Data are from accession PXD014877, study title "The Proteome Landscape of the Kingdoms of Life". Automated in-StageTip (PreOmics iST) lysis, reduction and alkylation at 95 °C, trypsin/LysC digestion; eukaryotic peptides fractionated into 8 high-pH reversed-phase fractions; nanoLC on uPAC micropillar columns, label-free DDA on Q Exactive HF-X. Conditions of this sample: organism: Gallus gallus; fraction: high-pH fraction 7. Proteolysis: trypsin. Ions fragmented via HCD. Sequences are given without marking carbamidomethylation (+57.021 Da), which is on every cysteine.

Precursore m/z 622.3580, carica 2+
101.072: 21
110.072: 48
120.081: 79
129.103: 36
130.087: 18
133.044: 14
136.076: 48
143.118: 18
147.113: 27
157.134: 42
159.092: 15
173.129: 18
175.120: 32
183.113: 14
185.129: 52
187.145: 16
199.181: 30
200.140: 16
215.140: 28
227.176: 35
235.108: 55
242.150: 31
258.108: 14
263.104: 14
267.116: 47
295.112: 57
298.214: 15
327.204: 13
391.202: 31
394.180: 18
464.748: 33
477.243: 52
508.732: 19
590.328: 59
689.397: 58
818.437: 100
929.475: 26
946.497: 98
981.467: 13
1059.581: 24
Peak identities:
175.120 → y_1
477.243 → y_4
590.328 → y_5
689.397 → y_6
818.437 → y_7
946.497 → y_8
1059.581 → y_9
185.129 → b_2
298.214 → b_3
929.475 → y_8-NH3
464.748 → y_8-H2O++
157.134 → a_2
199.181 → int LI-CO
227.176 → int LI
242.150 → int IQ
258.108 → int QE
101.072 → imm Q
Leading candidate: ALIQEVISQSR, probable
Modified residues: none; Molecular formula: C53H94N16O18; Monoisotopic mass: 1242.6932 Da; Backbone bonds with an ion: 7 of 10